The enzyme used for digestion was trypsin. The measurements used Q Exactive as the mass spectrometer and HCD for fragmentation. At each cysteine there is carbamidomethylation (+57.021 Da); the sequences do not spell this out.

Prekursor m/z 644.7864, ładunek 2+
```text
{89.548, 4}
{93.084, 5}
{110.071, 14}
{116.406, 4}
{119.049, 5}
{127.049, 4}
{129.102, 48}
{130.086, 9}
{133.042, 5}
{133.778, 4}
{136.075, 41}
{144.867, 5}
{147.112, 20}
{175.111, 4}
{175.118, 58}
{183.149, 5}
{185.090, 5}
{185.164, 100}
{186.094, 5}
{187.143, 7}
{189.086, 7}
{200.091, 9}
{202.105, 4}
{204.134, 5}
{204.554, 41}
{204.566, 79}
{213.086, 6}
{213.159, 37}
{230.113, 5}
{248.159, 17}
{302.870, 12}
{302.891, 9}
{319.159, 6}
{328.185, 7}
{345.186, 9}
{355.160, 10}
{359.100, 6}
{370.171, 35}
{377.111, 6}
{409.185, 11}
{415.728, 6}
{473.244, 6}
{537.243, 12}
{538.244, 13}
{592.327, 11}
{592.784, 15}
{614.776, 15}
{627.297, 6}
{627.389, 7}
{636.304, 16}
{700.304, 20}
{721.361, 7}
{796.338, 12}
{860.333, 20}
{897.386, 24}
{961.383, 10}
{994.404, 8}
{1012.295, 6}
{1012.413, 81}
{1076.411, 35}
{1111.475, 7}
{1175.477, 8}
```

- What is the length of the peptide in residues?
  A total of 10 residues.

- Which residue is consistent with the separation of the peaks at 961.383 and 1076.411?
  The step is 115.028; aspartate (D) has residue mass 115.027 and matches it.

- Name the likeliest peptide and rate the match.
  LVDTCYQSM(ox)R [0.99]

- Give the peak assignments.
  175.118: y1
409.185: y3
537.243: y4
700.304: y5
860.333: y6
961.383: y7
1076.411: y8
1175.477: y9
213.159: b2
328.185: b3
345.186: y3-CH4SO
473.244: y4-CH4SO
636.304: y5-CH4SO
796.338: y6-CH4SO
897.386: y7-CH4SO
1012.413: y8-CH4SO
1111.475: y9-CH4SO
185.164: a2
359.100: int(DTC-H2O)
377.111: int(DTC)
133.042: imm C(cam)
136.075: imm Y

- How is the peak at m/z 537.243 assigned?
  m/z 537.243 is identified as y4, representing the last 4 residues (QSMR), charge 1+.

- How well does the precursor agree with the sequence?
  Using the theoretical m/z of 644.7867, one obtains an error of -0.4 ppm.

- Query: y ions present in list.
  y1, y3, y4, y5, y6, y7, y8 and y9.

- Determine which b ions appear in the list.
  b2 and b3.